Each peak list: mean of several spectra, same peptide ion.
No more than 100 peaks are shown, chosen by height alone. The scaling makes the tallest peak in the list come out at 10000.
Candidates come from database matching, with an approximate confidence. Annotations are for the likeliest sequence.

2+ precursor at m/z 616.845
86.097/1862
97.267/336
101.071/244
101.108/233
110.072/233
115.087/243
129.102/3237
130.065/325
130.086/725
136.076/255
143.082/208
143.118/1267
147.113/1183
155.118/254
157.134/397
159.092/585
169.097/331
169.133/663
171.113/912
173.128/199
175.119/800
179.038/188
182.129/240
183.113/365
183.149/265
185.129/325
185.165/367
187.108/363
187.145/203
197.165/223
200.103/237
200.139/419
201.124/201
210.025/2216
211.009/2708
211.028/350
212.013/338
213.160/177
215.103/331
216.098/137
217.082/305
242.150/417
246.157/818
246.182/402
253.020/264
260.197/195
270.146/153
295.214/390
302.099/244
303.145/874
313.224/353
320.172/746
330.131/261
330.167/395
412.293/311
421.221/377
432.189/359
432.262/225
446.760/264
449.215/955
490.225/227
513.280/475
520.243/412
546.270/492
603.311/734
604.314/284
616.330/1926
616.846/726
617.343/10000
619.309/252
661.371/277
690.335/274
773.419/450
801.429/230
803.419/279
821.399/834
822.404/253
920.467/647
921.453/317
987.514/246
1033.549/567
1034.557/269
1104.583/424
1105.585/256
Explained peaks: 86.097 -> immonium L/I, 101.108 -> a1, 129.102 -> y1-H2O, 130.086 -> y1-NH3, 147.113 -> y1, 159.092 -> immonium W, 182.129 -> b2-H2O, 183.113 -> b2-NH3, 200.139 -> b2, 246.182 -> y2, 295.214 -> b3-H2O, 313.224 -> b3, 412.293 -> b4, 432.262 -> y3, 616.846 -> precursor^2+, 661.371 -> y6, 801.429 -> b8, 821.399 -> y7, 822.404 -> y7 isotope, 920.467 -> y8, 987.514 -> b9, 1033.549 -> y9, 1034.557 -> y9 isotope, 1104.583 -> y10, 1105.585 -> y10 isotope
Rank 1: KAIVC[Carbamidomethyl]AGTWVK (99%)
Mods: carbamidomethylation on C5 | Chemical formula: C56H93N15O14S | Bonds covered: 8 of 10 | Source protein: N-methyl-L-tryptophan oxidase (solA, P40874) | Location: 195-205

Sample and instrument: Organism of origin: Escherichia coli. Frag. method: HCD.